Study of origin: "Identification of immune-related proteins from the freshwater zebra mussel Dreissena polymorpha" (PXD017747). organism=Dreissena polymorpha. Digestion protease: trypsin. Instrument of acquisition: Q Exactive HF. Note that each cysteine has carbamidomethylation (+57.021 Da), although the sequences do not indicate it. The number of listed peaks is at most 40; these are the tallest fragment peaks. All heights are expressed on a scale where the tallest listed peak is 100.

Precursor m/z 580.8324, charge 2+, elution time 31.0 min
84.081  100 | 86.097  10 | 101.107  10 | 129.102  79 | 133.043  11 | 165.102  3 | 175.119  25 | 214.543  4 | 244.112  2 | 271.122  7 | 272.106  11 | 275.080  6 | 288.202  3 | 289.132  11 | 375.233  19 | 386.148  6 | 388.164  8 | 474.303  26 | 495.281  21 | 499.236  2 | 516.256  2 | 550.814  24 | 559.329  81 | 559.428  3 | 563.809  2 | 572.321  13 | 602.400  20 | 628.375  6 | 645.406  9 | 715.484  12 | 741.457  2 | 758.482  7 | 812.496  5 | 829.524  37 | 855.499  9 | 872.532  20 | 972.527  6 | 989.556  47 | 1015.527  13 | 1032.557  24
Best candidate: KCNLK(carb)VSIR
Confidence in the match: highly likely
Not ruled out: none
Molecular formula: C48H89N17O14S
Backbone bonds with an ion: 8 of 8
Organism: Dreissena polymorpha
Measured neutral mass: 1159.650 Da
Residues the ladder does not order: none
Assignments: 84.081 = imm. K-NH3, 474.303 = y4+, 175.119 = y1+, 1032.557 = y8+, 872.532 = y7+, 375.233 = y3+, 572.321 = precursor-NH3++, 1015.527 = y8-NH3+, 289.132 = b2+, 272.106 = b2-NH3+, 133.043 = imm. C(cam), 101.107 = a1+, 86.097 = imm. L/I, 645.406 = y5+, 855.499 = y7-NH3+, 388.164 = int CNL, 758.482 = y6+, 271.122 = b2-H2O+, 386.148 = b3-NH3+, 628.375 = y5-NH3+, 288.202 = y2+, 741.457 = y6-NH3+, 516.256 = b4+, 499.236 = b4-NH3+